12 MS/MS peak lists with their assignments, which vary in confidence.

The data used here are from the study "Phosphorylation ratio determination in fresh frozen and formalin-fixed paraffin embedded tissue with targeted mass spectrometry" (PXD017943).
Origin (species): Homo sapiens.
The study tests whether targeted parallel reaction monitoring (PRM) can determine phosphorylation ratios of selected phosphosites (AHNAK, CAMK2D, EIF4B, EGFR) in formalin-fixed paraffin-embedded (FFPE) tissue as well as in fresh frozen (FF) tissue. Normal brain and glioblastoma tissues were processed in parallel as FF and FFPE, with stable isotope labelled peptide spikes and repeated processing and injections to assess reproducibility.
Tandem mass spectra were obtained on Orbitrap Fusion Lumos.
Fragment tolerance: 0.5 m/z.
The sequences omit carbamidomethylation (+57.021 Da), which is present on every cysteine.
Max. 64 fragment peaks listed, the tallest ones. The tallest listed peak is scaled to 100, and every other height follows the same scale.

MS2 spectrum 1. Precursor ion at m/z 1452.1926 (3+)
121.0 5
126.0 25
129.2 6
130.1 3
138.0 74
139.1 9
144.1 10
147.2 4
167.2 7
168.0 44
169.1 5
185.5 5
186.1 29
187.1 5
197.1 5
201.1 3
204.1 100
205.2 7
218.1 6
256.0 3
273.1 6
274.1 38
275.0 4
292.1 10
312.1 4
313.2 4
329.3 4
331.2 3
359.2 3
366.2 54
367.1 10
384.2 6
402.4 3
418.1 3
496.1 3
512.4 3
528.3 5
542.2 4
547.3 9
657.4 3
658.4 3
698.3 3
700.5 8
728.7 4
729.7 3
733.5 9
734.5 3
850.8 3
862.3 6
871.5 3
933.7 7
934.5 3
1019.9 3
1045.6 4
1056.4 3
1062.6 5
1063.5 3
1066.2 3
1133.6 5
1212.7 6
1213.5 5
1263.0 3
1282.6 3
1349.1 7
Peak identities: none
Proposed sequence: none found

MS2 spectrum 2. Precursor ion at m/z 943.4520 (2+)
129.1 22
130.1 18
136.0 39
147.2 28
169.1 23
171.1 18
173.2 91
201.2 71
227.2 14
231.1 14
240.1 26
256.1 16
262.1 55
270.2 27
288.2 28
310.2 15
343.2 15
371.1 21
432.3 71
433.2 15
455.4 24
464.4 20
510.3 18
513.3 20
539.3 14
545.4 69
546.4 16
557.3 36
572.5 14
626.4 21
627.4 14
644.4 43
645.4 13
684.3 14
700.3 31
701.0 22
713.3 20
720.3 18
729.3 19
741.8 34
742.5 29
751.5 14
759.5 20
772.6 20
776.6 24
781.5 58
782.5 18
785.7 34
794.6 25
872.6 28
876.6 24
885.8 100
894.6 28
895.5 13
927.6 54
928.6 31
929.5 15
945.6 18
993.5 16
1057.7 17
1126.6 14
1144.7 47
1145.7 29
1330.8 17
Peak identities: 147.2 (y1), 262.1 (y2), 432.3 (y4), 545.4 (y5), 644.4 (y6), 781.5 (y7), 1057.7 (y9), 1144.7 (y10), 1330.8 (y12), 201.2 (b2), 288.2 (b3), 129.1 (y1-H2O), 927.6 (y8-NH3), 700.3 (y13-H3PO4++), 794.6 (y15-H3PO4++), 270.2 (b3-H2O), 371.1 (b4-H2O), 173.2 (a2), 894.6 (parent-H3PO4++), 136.0 (Imm-Y), 433.2 (y4 isotope), 546.4 (y5 isotope), 645.4 (y6 isotope), 782.5 (y7 isotope), 928.6 (y8-NH3 isotope), 1145.7 (y10 isotope)
Proposed sequence: SLSTS(ph)GESLYHVLGLDK (likely); else SLST(ph)SGESLYHVLGLDK (unlikely); else SLS(ph)TSGESLYHVLGLDK (unlikely)
The site of the modification is ambiguous.
Protein match: DnaJ homolog subfamily C member 5 (DNAJC5, Q9H3Z4)

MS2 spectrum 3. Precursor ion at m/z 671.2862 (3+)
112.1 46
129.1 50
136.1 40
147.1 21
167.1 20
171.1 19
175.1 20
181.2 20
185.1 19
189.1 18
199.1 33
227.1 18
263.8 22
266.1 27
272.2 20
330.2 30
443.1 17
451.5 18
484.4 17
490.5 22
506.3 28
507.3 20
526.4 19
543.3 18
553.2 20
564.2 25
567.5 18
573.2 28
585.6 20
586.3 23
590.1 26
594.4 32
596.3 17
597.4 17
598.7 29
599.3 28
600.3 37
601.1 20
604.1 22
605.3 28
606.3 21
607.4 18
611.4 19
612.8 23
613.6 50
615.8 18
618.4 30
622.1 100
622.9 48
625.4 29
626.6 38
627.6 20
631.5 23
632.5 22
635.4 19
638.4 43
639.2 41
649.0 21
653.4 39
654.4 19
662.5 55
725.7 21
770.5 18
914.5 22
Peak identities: 147.1 (y1), 506.3 (y5), 770.5 (y7), 600.3 (y12++), 649.0 (y13++), 622.1 (b12++), 129.1 (y1-H2O), 167.1 (b2-H3PO4), 266.1 (b3-H3PO4), 638.4 (parent-H3PO4+++), 136.1 (Imm-Y)
Proposed sequence: S(ph)PVGKS(ph)PPSTGSTYGSSQK (likely)

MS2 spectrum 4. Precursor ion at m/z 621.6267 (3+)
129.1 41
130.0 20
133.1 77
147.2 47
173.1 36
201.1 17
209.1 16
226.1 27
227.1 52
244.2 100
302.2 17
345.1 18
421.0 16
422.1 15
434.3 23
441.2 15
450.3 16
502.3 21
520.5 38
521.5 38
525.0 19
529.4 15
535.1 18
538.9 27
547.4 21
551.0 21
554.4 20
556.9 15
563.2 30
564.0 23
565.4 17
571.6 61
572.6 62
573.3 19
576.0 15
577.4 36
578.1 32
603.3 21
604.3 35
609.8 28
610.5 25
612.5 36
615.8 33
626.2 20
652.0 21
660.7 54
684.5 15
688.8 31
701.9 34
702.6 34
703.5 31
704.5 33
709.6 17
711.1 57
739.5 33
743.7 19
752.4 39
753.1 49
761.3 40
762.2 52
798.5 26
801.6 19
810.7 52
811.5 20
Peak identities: 147.2 (y1), 434.3 (y4), 547.4 (y5), 684.5 (y6), 798.5 (y7), 525.0 (y9++), 626.2 (y11++), 709.6 (y12++), 810.7 (y14++), 244.2 (b2), 345.1 (b3), 129.1 (y1-H2O), 529.4 (y5-H2O), 226.1 (b2-H2O), 609.8 (b11-H3PO4++), 615.8 (parent-H2O+++)
Proposed sequence: DQTTS(ph)TTHINHISTVK (possible); else DQTTSTT(ph)HINHISTVK (unlikely); else DQTTST(ph)THINHISTVK (unlikely); else DQTT(ph)STTHINHISTVK (unlikely)
The site of the modification is ambiguous.
Protein match: Protein FAM171B (FAM171B, Q6P995)

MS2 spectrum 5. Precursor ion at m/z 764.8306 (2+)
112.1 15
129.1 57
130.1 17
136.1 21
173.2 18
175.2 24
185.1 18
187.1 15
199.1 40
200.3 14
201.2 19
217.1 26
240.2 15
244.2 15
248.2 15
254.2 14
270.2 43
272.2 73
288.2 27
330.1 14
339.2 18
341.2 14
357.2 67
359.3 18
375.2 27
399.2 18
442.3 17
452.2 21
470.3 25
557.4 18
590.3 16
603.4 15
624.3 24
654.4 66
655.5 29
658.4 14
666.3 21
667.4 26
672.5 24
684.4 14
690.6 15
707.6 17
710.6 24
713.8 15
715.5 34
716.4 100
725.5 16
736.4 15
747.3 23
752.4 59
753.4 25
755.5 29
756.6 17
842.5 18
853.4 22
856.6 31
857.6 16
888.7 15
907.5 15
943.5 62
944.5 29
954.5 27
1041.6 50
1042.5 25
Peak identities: 175.2 (y1), 272.2 (y2), 752.4 (y6), 853.4 (y7), 954.5 (y8), 1041.6 (y9), 707.6 (y13++), 217.1 (b2), 288.2 (b3), 375.2 (b4), 254.2 (y2-H2O), 341.2 (y3-H3PO4), 654.4 (y6-H3PO4), 755.5 (y7-H3PO4), 943.5 (y9-H3PO4), 199.1 (b2-H2O), 270.2 (b3-H2O), 357.2 (b4-H2O), 470.3 (y4-H3PO4 or b5-H2O), 557.4 (y5-H3PO4 or b6-H2O), 658.4 (b7-H2O or y13-H3PO4++), 856.6 (y8-H3PO4 or b9-H2O), 715.5 (parent-H3PO4++), 753.4 (y6 isotope), 756.6 (y7-H3PO4 isotope), 944.5 (y9-H3PO4 isotope), 1042.5 (y9 isotope)
Proposed sequence: DTASLSTTPSES(ph)PR (likely); else DTASLSTTPS(ph)ESPR (unlikely)
The site of the modification is ambiguous.
Protein match: Gephyrin (GPHN, Q9NQX3)

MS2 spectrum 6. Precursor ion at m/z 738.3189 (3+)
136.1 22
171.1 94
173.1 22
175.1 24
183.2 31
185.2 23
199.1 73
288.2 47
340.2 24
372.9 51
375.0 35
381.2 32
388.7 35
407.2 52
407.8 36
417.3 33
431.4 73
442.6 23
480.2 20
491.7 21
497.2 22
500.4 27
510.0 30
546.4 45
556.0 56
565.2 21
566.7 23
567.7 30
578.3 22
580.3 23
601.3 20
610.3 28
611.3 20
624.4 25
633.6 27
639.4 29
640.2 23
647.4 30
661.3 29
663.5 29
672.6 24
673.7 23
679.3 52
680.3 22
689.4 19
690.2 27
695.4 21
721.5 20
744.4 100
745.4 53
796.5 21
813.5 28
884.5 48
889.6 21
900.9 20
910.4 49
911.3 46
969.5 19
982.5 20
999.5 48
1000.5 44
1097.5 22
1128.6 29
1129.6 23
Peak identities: 175.1 (y1), 288.2 (y2), 417.3 (y3), 546.4 (y4), 647.4 (y5), 744.4 (y6), 372.9 (y6++), 982.5 (y8), 1097.5 (y9), 199.1 (b2), 497.2 (b5), 610.3 (b6), 813.5 (y7-H3PO4), 407.2 (y7-H3PO4++), 884.5 (y8-H3PO4), 500.4 (y9-H3PO4++), 661.3 (y11-H2O++), 910.4 (y16-H3PO4++), 679.3 (b7-H3PO4), 969.5 (b9-H2O), 510.0 (b10-H3PO4++), 171.1 (a2), 680.3 (b7-H3PO4 isotope), 745.4 (y6 isotope)
Proposed sequence: TPPSNLS(ph)PIEDAS(ph)PTEELR (confident)
Formula: C87H143N23O40P2; Mass error: +0.5 ppm

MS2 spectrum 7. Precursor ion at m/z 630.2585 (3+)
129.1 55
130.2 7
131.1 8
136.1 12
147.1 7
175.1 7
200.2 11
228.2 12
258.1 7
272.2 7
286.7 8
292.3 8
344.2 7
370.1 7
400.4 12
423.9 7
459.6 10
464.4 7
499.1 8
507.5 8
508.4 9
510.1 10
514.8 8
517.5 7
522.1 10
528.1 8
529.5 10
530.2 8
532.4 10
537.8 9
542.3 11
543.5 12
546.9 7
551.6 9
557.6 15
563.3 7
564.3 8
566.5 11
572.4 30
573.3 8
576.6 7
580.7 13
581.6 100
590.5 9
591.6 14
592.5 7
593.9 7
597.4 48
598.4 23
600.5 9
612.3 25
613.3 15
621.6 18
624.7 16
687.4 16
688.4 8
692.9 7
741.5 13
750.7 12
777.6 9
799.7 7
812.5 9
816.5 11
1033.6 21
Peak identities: 175.1 (y1), 272.2 (y2), 400.4 (y3), 572.4 (y5), 286.7 (y5++), 687.4 (y6), 344.2 (y6++), 816.5 (y7), 459.6 (y8++), 591.6 (y10++), 292.3 (b2), 522.1 (b4), 692.9 (y13-H3PO4++), 750.7 (y14-H3PO4++), 597.4 (parent-H3PO4+++), 624.7 (parent-H2O+++), 136.1 (Imm-Y), 573.3 (y5 isotope), 688.4 (y6 isotope)
Proposed sequence: YKDDADS(ph)PTEDGDKPR (probable); else YKDDADSPT(ph)EDGDKPR (unlikely)
The site of the modification is ambiguous.
Formula: C74H114N21O35P; Mass error: +0.7 ppm; Protein match: E3 ubiquitin-protein ligase MGRN1 (MGRN1, O60291)

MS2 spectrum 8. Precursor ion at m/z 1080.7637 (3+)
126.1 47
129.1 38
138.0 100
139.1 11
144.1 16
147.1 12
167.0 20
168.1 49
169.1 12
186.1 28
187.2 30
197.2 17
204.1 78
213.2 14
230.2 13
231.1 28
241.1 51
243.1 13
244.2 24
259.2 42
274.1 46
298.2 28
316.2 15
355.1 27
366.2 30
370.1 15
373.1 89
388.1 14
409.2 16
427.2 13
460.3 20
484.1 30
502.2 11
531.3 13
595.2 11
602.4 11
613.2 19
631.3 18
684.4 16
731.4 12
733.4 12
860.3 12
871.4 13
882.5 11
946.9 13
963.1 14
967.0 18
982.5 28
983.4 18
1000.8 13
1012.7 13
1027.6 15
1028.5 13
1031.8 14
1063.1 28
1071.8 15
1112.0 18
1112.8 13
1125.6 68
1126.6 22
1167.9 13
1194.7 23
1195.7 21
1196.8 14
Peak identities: 147.1 (y1), 373.1 (y3), 187.2 (y3++), 460.3 (y4), 531.3 (y5), 602.4 (y6), 731.4 (y7), 1125.6 (y11), 1112.0 (y21++), 259.2 (b2), 388.1 (b3), 502.2 (b5), 631.3 (b6), 129.1 (y1-H2O), 1194.7 (y12-H3PO4), 963.1 (y19-H3PO4++), 1027.6 (y20-H3PO4++), 1063.1 (y21-H3PO4++), 241.1 (b2-H2O), 370.1 (b3-H2O), 427.2 (b4-H2O), 613.2 (b6-H2O), 860.3 (y8 or b16++), 1126.6 (y11 isotope), 1195.7 (y12-H3PO4 isotope)
Proposed sequence: EEEGGEEEEAEGGEEETKS(ph)PPAEEAASPEK (probable); else EEEGGEEEEAEGGEEET(ph)KSPPAEEAASPEK (unlikely)
The site of the modification is ambiguous.
Formula: C127H195N32O65P; Mass error: +0.6 ppm; Protein match: Neurofilament heavy polypeptide (NEFH, P12036)

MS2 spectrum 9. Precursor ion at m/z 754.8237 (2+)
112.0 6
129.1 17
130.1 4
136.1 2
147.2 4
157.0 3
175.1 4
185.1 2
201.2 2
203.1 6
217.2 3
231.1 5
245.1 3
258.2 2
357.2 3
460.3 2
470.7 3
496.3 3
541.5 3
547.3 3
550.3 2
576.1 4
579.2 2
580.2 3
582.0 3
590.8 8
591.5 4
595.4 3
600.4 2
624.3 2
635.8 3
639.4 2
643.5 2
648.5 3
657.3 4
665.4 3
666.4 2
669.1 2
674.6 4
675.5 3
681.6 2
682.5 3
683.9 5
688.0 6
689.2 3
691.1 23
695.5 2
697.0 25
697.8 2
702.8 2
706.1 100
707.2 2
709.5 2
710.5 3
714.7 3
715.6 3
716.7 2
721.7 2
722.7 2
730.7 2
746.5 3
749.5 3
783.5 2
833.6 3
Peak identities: 175.1 (y1), 231.1 (b2), 600.4 (y5-H3PO4), 357.2 (b4-H2O), 203.1 (a2), 706.1 (parent-H3PO4++), 136.1 (Imm-Y)
Proposed sequence: TESGYGSESS(ph)LRR (possible); else TESGYGSES(ph)SLRR (possible)
The site of the modification is ambiguous.
Protein match: Ceramide transfer protein (CERT1, Q9Y5P4)

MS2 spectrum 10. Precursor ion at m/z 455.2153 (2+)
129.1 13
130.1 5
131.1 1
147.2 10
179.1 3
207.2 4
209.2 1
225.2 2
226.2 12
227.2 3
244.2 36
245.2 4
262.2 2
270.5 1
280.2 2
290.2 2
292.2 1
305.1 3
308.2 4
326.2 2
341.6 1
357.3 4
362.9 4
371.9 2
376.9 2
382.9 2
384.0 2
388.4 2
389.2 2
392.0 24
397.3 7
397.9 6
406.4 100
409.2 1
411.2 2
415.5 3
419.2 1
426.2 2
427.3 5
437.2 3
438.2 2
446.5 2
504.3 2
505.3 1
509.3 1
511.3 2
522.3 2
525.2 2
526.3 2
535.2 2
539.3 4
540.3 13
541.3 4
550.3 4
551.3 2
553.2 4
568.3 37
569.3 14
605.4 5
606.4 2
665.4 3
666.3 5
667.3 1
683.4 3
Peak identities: 147.2 (y1), 244.2 (y2), 357.3 (y3), 605.4 (y5), 305.1 (b2), 553.2 (b4), 666.3 (b5), 129.1 (y1-H2O), 226.2 (y2-H2O), 207.2 (b2-H3PO4), 308.2 (b3-H3PO4), 535.2 (b4-H2O), 568.3 (b5-H3PO4), 665.4 (b6-H3PO4), 406.4 (parent-H3PO4++), 569.3 (b5-H3PO4 isotope), 606.4 (y5 isotope), 667.3 (b5 isotope)
Proposed sequence: S(ph)HTFLPK (probable); else AGPAWIS(ph)K (unlikely)
More than one sequence is compatible with the scan.
Formula: C39H61N10O13P; Mass error: +0.4 ppm

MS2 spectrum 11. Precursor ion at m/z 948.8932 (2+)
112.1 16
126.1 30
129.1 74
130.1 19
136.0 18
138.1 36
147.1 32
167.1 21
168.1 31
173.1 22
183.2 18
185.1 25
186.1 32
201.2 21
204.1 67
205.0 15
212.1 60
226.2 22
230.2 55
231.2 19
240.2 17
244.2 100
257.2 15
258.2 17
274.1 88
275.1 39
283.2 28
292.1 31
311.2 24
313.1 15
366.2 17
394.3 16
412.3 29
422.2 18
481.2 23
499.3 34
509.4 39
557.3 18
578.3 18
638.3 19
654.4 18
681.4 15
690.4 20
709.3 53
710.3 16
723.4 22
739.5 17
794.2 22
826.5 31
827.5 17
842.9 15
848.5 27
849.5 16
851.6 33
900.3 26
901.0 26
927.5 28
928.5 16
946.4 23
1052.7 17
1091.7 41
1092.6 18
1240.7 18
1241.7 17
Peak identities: 147.1 (y1), 422.2 (y3), 509.4 (y4), 638.3 (y5), 739.5 (y6), 826.5 (y7), 927.5 (y8), 129.1 (b2), 230.2 (b3), 257.2 (y2-H2O), 258.2 (y2-NH3), 1240.7 (y11-H3PO4), 212.1 (b3-H2O), 311.2 (b4-H2O), 412.3 (b5-H2O), 827.5 (y7 isotope), 928.5 (y8 isotope), 1241.7 (y11-H3PO4 isotope)
Proposed sequence: GATVTEDS(ph)ETSTESFQK (possible); else GATVT(ph)EDSETSTESFQK (unlikely); else GATVTEDSET(ph)STESFQK (unlikely)
The site of the modification is ambiguous.
Protein match: Ankyrin-2 (ANK2, Q01484)

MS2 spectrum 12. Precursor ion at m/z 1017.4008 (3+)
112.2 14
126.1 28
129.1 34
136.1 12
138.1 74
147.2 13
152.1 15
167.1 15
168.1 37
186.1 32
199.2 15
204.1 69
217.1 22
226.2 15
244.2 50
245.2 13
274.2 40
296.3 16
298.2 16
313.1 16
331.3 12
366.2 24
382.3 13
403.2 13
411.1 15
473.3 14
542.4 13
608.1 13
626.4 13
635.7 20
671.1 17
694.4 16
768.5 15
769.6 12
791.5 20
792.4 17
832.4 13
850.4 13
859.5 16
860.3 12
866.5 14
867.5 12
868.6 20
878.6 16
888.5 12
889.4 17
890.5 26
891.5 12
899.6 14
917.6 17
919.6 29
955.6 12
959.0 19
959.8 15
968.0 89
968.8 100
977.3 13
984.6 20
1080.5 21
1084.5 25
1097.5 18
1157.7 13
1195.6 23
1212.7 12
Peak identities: 147.2 (y1), 244.2 (y2), 411.1 (y3), 791.5 (y6), 878.6 (y7), 1080.5 (y9), 1195.6 (y10), 296.3 (b3), 694.4 (b7), 868.6 (b9), 955.6 (b10), 1084.5 (b11), 1212.7 (b12), 635.7 (b13++), 671.1 (b14++), 129.1 (y1-H2O), 473.3 (y4-H3PO4), 1097.5 (y10-H3PO4), 850.4 (b9-H2O), 977.3 (b20-H2O++), 136.1 (Imm-Y)
Proposed sequence: ASHPTAESSSEQGASEADIDSDSGYCS(ph)PK (probable)
Formula: C118H181N34O57PS; Mass error: +1.2 ppm; Protein match: Selenocysteine insertion sequence-binding protein 2-like (SECISBP2L, Q93073)